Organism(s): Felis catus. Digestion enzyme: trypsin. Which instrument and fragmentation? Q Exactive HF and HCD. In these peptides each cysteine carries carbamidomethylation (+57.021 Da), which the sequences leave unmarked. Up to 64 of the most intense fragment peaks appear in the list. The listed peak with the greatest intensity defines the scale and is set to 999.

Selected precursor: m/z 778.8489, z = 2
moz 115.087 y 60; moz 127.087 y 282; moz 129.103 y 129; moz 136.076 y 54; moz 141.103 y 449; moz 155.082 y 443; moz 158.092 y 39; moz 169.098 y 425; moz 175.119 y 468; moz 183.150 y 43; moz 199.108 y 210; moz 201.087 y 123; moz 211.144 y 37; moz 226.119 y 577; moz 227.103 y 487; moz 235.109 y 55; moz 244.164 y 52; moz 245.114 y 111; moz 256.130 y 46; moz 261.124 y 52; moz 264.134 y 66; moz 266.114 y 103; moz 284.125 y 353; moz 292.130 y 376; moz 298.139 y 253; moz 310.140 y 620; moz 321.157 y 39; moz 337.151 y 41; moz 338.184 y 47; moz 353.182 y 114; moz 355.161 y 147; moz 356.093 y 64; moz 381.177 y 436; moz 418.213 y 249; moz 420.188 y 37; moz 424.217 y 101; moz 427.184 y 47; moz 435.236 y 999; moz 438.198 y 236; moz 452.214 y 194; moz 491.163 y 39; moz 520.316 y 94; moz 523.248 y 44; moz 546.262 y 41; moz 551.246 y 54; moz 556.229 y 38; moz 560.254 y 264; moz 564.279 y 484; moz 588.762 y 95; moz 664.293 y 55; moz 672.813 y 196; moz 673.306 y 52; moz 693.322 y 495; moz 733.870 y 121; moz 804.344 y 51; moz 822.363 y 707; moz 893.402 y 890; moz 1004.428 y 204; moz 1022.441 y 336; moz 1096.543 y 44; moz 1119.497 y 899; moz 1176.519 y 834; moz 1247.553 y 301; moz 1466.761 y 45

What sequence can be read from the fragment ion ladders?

At charge 2+, a precursor m/z of 778.8489 gives a neutral mass of 1555.683 Da.

y ladder, read from the C-terminal end, beginning with water plus a proton (19.018):
y1 175.119: +156.101 = R
y2 338.184: +163.065 = Y
y3 435.236: +97.052 = P
y4 564.279: +129.043 = E
y5 693.322: +129.043 = E
y6 822.363: +129.041 = E
y7 893.402: +71.039 = A
y8 1022.441: +129.039 = E
y9 1119.497: +97.056 = P
y10 1176.519: +57.022 = G
y11 1247.553: +71.034 = A
Difference between MH+ and the last y ion: 309.14 = residues left unassigned

The b series is read from the N-terminus and starts from a proton (1.007):
b ion 310.140: +309.133 = residues left unassigned
b ion 381.177: +71.037 = A
b ion 438.198: +57.021 = G
b ion 664.293: +226.095 = tentatively E + P, order unknown

Partial sequence: (309.133 Da)AGPEAEEEPYR.

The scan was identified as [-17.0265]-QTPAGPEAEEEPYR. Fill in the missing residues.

309.133 = [-17.0265]-QTP (calculated 309.132)
Peptide mass: 1555.679 Da (calculated).

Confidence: almost certain, 99%
Fragment ions: 175.119 y(1); 338.184 y(2); 435.236 y(3); 564.279 y(4); 693.322 y(5); 822.363 y(6); 893.402 y(7); 1022.441 y(8); 1119.497 y(9); 560.254 y(9)(2+); 1176.519 y(10); 588.762 y(10)(2+); 1247.553 y(11); 672.813 y(12)(2+); 310.140 b(3); 381.177 b(4); 438.198 b(5); 664.293 b(7); 158.092 y(1)-17; 321.157 y(2)-17; 418.213 y(3)-17; 546.262 y(4)-18; 1004.428 y(8)-18; 551.246 y(9)-18(2+); 292.130 b(3)-18; 420.188 b(5)-18; 353.182 a(4); 127.087 internal-GP-28; 141.103 internal-PA-28; 155.082 internal-GP; 169.098 internal-PA; 199.108 internal-TP; 201.087 internal-EA; 226.119 internal-PAG; 227.103 internal-PE; 261.124 internal-PY; 266.114 internal-GPE-18; 284.125 internal-GPE; 298.139 internal-PEA; 355.161 internal-AGPE; 427.184 internal-PEAE; 452.214 internal-PAGPE; 523.248 internal-PAGPEA; 556.229 internal-PEAEE; 136.076 imm. Y